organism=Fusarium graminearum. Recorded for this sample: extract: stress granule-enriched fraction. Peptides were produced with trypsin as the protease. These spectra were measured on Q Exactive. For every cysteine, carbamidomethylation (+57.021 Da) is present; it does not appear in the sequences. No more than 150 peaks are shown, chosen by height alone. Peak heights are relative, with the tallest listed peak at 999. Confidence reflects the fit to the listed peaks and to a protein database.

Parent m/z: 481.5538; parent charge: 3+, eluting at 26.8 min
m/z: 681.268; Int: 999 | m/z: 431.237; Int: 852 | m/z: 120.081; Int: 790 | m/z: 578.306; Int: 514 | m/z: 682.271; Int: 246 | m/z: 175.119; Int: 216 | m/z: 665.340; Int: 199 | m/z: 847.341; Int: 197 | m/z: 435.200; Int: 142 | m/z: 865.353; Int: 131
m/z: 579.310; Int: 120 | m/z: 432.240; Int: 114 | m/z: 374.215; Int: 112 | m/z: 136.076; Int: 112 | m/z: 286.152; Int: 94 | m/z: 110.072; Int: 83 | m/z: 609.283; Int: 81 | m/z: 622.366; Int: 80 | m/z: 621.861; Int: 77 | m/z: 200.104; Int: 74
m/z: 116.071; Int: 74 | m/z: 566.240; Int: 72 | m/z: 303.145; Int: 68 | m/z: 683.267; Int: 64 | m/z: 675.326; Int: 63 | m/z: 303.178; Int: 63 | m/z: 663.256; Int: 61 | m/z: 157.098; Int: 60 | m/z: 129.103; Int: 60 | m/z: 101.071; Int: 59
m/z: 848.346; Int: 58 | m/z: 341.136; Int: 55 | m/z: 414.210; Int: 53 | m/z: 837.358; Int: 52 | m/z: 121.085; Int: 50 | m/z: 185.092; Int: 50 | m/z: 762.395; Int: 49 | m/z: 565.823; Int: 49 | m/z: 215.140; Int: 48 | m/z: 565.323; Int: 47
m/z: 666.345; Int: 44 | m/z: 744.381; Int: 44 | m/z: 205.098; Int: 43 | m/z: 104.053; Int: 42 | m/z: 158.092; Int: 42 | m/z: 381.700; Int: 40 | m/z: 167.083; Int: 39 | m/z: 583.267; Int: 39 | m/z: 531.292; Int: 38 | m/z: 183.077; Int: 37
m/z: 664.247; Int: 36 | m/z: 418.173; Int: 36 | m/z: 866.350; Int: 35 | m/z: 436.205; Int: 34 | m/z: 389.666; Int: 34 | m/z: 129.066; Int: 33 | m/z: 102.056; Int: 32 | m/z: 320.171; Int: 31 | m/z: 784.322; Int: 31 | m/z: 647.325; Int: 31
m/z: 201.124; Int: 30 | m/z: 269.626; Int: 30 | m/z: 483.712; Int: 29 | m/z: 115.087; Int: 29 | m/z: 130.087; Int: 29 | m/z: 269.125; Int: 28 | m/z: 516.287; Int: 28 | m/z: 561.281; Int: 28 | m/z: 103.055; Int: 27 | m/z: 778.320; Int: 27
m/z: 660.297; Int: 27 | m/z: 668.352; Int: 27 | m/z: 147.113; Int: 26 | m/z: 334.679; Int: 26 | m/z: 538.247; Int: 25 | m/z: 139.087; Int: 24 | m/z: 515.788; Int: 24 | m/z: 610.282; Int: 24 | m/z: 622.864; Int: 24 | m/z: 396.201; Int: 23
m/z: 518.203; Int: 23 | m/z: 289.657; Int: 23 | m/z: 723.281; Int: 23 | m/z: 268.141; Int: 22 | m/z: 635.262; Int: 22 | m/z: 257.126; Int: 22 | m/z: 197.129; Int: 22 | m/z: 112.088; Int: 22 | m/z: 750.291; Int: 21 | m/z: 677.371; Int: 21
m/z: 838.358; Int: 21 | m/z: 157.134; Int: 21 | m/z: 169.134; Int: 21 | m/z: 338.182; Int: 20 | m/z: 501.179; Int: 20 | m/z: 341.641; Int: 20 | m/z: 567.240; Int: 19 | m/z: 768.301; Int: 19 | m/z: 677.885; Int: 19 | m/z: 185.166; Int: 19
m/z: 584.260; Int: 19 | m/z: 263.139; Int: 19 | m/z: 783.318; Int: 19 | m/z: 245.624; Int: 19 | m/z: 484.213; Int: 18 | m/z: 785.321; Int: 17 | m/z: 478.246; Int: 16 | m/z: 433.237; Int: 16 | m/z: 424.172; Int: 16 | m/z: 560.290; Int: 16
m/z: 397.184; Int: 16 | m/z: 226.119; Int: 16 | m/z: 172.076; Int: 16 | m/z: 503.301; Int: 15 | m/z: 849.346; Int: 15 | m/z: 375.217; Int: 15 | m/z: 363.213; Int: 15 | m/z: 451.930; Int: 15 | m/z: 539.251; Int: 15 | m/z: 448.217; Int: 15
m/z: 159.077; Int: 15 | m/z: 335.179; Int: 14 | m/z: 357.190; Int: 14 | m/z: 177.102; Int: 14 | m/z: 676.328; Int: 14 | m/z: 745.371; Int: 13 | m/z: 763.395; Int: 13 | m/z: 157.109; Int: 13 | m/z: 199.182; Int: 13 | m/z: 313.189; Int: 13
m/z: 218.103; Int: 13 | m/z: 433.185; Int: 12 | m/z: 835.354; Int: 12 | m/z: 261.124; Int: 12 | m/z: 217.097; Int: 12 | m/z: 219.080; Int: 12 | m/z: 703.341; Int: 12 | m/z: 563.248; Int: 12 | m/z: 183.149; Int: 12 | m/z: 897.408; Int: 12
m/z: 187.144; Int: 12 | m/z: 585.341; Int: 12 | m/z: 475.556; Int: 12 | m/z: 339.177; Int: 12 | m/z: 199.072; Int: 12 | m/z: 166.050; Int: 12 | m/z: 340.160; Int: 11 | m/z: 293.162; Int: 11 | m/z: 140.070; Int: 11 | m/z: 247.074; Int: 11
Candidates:
#1 YRDMDPSFGAQR 0.99
Modified residues: none
Molecular formula: C61H91N19O20S
Share of listed intensity explained: 76%
Backbone bonds with an ion: 10 of 11
Source protein: Vesicular-fusion protein sec17 (FUG_LOCUS356266, A0A4U9F9Y6)
Measured neutral mass: 1441.640 Da
Labelled peaks: {"681.268": "b5", "431.237": "y4", "120.081": "immonium F", "578.306": "y5", "682.271": "b5 iso1", "175.119": "y1", "665.340": "y6", "847.341": "b7-H2O", "435.200": "b3", "865.353": "b7", "579.310": "y5 iso1", "432.240": "y4 iso1", "374.215": "y3", "136.076": "immonium Y", "286.152": "y2-NH3", "200.104": "int AQ", "566.240": "b4", "303.145": "b2-NH3", "303.178": "y2", "663.256": "b5-H2O", "157.098": "int PS-CO", "101.071": "immonium Q", "848.346": "b7-H2O iso1", "341.136": "b5²⁺", "414.210": "y4-NH3", "837.358": "a7", "121.085": "immonium F iso1", "185.092": "int PS", "762.395": "y7", "666.345": "y6 iso1", "744.381": "y7-H2O", "205.098": "int FG", "104.053": "immonium M", "158.092": "y1-NH3", "381.700": "y7²⁺", "167.083": "int PS-H2O", "664.247": "b5-NH3", "418.173": "b3-NH3", "866.350": "b7 iso1", "436.205": "b3 iso1", "389.666": "b6²⁺", "129.066": "int GA", "320.171": "b2", "647.325": "y6-H2O", "561.281": "y5-NH3", "778.320": "b6", "538.247": "a4", "518.203": "int RDMD", "289.657": "y5²⁺", "257.126": "int GAQ", "112.088": "immonium R-NH3", "838.358": "a7 iso1", "341.641": "b5²⁺ iso1", "567.240": "b4 iso1", "424.172": "b7-H2O²⁺", "849.346": "b7-H2O iso2", "375.217": "y3 iso1", "539.251": "a4 iso1", "357.190": "y3-NH3", "177.102": "int FG-CO", "745.371": "y7-NH3", "763.395": "y7 iso1", "157.109": "y1-H2O", "218.103": "b3²⁺", "433.185": "b7²⁺", "219.080": "int DM-CO", "475.556": "prec-H2O³⁺", "247.074": "int DM"}